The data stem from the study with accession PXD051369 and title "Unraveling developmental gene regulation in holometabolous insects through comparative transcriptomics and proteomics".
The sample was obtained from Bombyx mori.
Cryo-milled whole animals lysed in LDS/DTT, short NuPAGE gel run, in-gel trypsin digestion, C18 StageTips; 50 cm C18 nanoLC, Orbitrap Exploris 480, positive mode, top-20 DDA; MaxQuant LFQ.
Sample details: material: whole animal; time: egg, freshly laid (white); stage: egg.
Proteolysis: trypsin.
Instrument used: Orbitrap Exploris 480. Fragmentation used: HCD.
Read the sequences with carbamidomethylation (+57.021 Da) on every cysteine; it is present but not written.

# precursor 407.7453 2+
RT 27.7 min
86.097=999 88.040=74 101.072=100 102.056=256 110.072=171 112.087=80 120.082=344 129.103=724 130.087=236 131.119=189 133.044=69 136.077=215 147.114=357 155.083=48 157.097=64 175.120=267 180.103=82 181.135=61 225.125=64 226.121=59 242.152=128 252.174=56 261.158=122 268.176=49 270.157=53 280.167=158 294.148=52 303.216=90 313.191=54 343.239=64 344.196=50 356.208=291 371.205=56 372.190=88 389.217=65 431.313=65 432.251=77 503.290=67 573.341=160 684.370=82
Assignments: 147.114 = y(1) +K, 261.158 = y(2) +N, 389.217 = y(3) +Q, 573.341 = y(5) +AI, 242.152 = b(2) +LQ, 313.191 = b(3) +A, 129.103 = y(1)-H2O, 130.087 = y(1)-NH3, 371.205 = y(3)-H2O, 372.190 = y(3)-NH3, 684.370 = y(6)-NH3, 225.125 = b(2)-NH3, 86.097 = Imm-L/I, 101.072 = Imm-Q
Hits:
- LQAIQNK, probability 0.99
PTMs: none; Matched intensity: 51%; Backbone bonds with an ion: 5 of 6; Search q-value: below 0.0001; Species: Bombyx mori; Stretches of unproven order: L1-Q2